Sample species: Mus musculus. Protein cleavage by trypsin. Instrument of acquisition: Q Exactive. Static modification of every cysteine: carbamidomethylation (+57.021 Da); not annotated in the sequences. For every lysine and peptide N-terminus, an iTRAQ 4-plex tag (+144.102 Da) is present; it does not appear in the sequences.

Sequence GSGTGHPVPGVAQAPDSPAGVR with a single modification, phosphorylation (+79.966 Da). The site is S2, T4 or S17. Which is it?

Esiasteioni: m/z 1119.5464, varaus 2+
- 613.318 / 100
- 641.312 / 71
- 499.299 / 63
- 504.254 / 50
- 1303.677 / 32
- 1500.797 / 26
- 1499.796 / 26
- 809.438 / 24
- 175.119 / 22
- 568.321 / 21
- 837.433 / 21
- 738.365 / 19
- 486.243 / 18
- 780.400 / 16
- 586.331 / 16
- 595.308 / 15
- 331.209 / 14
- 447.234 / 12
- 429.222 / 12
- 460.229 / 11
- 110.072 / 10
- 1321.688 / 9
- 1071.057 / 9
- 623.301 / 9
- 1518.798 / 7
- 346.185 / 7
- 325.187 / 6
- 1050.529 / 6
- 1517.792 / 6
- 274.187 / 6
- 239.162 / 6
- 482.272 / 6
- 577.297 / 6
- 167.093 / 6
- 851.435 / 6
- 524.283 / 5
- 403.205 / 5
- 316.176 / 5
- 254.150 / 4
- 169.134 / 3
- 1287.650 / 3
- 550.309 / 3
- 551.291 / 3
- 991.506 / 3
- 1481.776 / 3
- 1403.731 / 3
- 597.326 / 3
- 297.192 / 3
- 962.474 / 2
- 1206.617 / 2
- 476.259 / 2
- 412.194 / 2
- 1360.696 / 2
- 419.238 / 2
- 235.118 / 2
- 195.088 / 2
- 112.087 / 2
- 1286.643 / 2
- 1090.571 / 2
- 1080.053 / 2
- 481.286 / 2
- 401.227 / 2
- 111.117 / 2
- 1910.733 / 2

GSGTGHPVPGVAQAPDS(+79.97)PAGVR, with S17 as the site. The modification must be on S17, not on T4, to fit b5 at 504.254, b6 at 641.312 and b8 at 837.433. Ion evidence (b5 at 504.254, b6 at 641.312 and b8 at 837.433) fits S17, not S2.

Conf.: high
Matched peaks: 613.318 a6; 641.312 b6; 499.299 y5; 504.254 b5; 1303.677 y14-H3PO4; 1500.797 y16-H3PO4 M+1; 1499.796 y16-H3PO4; 809.438 a8; 175.119 y1; 568.321 y6-H3PO4; 837.433 b8; 738.365 b7; 486.243 b5-H2O; 780.400 y8-H3PO4; 331.209 y3; 447.234 b4; 429.222 b4-H2O; 110.072 immonium H; 623.301 b6-H2O; 346.185 b3; 325.187 internal PGVA; 1050.529 y11-H3PO4; 274.187 y2; 482.272 y5-NH3; 167.093 internal GH-CO; 851.435 y9-H3PO4; 524.283 internal PGVAQA; 254.150 internal VPG; 991.506 b10; 1206.617 y13-H3PO4; 476.259 a5; 419.238 a4; 235.118 internal HP; 195.088 internal GH; 112.087 immonium R-NH3; 1090.571 b11